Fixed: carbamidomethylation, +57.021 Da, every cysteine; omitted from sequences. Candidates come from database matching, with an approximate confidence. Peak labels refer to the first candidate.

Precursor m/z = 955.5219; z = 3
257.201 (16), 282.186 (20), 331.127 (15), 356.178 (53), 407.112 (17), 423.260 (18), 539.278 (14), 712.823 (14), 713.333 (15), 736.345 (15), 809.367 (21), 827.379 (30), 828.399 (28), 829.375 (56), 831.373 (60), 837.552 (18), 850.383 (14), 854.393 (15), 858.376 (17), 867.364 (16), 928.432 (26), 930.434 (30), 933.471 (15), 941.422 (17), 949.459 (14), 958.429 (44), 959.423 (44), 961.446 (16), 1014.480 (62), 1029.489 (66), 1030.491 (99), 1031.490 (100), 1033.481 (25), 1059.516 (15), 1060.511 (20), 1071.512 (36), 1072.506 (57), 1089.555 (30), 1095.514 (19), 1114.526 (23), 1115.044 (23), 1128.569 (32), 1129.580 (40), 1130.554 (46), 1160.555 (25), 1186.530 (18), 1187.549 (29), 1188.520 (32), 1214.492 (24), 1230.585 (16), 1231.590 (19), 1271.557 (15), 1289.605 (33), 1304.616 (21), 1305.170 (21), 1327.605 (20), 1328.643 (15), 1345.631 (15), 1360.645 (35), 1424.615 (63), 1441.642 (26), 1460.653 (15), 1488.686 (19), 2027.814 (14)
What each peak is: 1160.555 [y11], 1289.605 [y12 +E], 1360.645 [y13 +A], 1488.686 [y14 +Q], 1014.480 [y19^2], 1114.526 [y21^2 +SI], 257.201 [b2 +KK], 837.552 [b8], 1071.512 [y10-18], 1072.506 [y10-17], 736.345 [y14-17^2]
Ranked matches:
1) KKPALVSIPEDVVQAEAGGMHTVCLSK 0.90
Precursor error: +17.5 ppm; Intensity explained: 18%; Protein match: Regulator of chromosome condensation (RCC1, P18754); Protein positions: 58-84; Protein's organism: Homo sapiens; Neutral mass: 2863.544 Da

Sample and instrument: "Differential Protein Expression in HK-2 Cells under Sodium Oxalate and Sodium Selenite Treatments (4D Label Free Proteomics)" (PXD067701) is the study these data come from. The analysed material came from Homo sapiens. Conditions of this sample: strain: HK-2; material: cells; treatment: sodium oxalate. For digestion, trypsin was used. Mass spectrometer: Q Exactive. Fragmentation method: HCD.